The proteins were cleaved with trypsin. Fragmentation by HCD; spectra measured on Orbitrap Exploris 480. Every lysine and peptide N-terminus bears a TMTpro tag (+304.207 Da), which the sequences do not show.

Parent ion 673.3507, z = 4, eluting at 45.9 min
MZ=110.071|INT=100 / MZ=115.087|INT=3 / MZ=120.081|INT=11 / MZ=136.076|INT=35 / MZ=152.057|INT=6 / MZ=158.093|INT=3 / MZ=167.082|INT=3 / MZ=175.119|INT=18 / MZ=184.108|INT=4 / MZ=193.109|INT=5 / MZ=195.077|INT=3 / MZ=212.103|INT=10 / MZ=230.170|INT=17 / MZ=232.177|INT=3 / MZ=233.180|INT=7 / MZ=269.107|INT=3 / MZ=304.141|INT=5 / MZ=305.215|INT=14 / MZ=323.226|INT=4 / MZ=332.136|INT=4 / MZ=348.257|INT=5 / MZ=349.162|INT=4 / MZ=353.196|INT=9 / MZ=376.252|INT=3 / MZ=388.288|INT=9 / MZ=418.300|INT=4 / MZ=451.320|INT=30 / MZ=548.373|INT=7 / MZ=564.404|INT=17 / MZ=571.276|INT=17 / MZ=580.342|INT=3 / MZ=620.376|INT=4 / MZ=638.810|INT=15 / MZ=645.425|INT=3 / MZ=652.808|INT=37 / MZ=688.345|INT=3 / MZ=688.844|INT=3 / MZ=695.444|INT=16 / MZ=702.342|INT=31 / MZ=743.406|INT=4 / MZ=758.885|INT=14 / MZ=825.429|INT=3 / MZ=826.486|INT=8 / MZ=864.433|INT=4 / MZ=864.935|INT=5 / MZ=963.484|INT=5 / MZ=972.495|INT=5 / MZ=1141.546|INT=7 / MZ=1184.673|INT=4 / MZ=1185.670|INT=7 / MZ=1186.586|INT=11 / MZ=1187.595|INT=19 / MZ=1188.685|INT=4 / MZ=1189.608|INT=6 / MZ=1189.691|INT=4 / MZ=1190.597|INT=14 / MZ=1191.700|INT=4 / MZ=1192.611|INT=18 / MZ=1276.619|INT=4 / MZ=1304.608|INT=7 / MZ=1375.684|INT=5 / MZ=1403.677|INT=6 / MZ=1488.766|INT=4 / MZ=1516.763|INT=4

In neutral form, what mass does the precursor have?
The m/z less the proton mass (1.00728), all multiplied by 4, is 2689.374 Da.

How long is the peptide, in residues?
Number of residues: 17.

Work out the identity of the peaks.
Imm-H: 110.071
b8^2: 652.808
Imm-Y: 136.076
b9^2: 702.342
y1: 451.320
b7^2: 571.276
y2: 564.404
y3: 695.444
tag ion: 305.215
b10^2: 758.885
int(PN): 212.103
b3^2: 353.196
y4: 826.486
b8: 1304.608
b7: 1141.546
b9: 1403.677
a9: 1375.684
b12^2 M+1: 864.935
a8: 1276.619
int(PNH): 349.162
a10: 1488.766
b10: 1516.763
int(PN-CO): 184.108
b12^2: 864.433
int(HM): 269.107

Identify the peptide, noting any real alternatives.
REDESYGYVLPNHMMLK (prob. 99%)

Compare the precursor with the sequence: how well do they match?
-4.3 ppm, based on a calculated m/z of 673.3536.

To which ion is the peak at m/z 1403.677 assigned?
m/z 1403.677 is b9: the first 9 residues (REDESYGYV), charge 1+.

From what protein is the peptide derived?
Exosome complex component 10 (EXOSC10, Q01780), residues 523 to 539.